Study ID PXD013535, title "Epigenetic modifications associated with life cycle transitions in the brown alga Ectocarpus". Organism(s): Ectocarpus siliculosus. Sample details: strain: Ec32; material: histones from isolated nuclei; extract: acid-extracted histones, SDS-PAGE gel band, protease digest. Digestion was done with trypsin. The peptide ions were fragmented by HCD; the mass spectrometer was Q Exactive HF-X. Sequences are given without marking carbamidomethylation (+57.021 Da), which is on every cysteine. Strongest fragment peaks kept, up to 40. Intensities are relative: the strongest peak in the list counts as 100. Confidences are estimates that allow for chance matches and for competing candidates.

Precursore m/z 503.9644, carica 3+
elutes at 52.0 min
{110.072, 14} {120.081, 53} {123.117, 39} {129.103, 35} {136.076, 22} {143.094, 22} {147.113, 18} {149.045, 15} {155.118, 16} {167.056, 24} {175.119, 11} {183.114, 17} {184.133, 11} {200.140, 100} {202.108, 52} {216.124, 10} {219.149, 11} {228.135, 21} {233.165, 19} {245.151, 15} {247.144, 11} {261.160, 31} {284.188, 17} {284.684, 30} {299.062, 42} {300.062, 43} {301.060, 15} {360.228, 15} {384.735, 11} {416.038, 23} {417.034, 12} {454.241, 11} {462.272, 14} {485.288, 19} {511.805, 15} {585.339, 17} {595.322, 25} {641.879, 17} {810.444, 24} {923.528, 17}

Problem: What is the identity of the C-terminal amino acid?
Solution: The residue is lysine (K).

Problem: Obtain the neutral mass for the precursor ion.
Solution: It is 1508.871 Da, since (m/z − 1.00728) × 3 gives that value.

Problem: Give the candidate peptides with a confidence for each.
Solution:
#1 NILFVISKPDVHK (prob. 99%)

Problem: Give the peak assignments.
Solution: y1 = 147.113, y5 = 595.322, y7 = 810.444, y8 = 923.528, y8(2+) = 462.272, y9(2+) = 511.805, y10(2+) = 585.339, y11(2+) = 641.879, b2 = 228.135, y1-H2O = 129.103, a2 = 200.140, internal-LFV = 360.228, imm(H) = 110.072, imm(F) = 120.081

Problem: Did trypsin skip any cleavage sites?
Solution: It has none.